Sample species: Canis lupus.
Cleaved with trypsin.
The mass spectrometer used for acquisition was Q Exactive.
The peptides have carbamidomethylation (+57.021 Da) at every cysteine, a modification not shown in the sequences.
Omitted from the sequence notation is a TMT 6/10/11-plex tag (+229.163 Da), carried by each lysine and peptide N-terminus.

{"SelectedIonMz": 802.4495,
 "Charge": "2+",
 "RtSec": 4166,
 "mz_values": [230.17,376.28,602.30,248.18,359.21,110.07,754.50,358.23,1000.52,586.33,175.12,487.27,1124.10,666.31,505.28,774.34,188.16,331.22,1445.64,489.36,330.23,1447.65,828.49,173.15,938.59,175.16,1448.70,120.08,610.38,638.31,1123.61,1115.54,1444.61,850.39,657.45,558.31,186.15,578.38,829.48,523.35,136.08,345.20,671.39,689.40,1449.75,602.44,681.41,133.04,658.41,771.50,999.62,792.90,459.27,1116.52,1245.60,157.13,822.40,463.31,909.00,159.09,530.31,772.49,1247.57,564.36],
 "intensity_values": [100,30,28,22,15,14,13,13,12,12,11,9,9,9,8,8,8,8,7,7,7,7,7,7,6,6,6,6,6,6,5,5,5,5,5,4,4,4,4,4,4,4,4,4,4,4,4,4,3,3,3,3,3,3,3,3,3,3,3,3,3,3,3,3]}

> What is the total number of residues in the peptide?
Residue count: 10.

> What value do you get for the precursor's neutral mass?
That works out to 1602.884 Da: (m/z − 1.00728) × 2.

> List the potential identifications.
EFCPSPPALK [confident, 99%]

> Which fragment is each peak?
230.17: whole tag
376.28: y1
359.21: b1
754.50: y5
666.31: b3
331.22: a1
489.36: y2
938.59: y7
120.08: immonium F
638.31: a3
1115.54: b8
850.39: b5
657.45: y4
133.04: immonium C(cam)
822.40: a5

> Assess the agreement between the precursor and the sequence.
Calculated m/z 802.4495 implies an error of -0.1 ppm.

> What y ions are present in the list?
y1, y2, y4, y5 and y7.